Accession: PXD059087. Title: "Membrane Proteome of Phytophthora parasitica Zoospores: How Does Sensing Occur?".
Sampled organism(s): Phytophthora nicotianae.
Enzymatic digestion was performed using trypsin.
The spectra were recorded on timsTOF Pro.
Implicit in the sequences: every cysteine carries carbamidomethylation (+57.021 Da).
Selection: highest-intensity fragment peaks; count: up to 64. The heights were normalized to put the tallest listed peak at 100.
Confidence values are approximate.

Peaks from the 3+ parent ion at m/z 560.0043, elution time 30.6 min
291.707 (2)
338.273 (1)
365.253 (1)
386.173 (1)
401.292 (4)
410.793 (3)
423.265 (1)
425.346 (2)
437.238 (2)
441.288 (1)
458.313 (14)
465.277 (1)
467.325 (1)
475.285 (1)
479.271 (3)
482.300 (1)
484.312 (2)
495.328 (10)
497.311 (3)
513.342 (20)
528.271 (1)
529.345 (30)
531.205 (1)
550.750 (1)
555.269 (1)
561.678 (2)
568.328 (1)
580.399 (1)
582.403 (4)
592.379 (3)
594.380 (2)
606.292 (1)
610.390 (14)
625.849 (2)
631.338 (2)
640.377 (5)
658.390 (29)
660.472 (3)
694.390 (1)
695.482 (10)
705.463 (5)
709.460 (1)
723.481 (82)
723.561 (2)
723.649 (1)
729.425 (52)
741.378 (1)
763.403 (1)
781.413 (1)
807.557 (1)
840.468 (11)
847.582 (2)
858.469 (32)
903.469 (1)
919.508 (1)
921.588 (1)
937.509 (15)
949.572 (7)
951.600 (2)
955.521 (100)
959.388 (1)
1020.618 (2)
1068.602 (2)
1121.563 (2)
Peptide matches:
#1 KLLASPLPEAEAGILR: 99%
Modifications: none
Mass error: +5.1 ppm
Share of listed intensity explained: 87%
Backbone bonds with an ion: 9 of 15
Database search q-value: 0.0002
Residues the ladder does not order: K1-S5, I14-R16
Peak assignments: {"955.521": "y9", "723.481": "b7", "729.425": "y7", "858.469": "y8", "529.345": "y5", "658.390": "y6", "513.342": "b5", "937.509": "y9-H2O", "458.313": "y4", "610.390": "b6", "840.468": "y8-H2O", "695.482": "a7", "495.328": "b5-H2O", "949.572": "b9", "705.463": "b7-H2O", "640.377": "y6-H2O", "401.292": "y3", "592.379": "b6-H2O", "437.238": "int. PLPE", "1020.618": "b10", "1068.602": "y10", "475.285": "b9^2", "441.288": "y4-NH3"}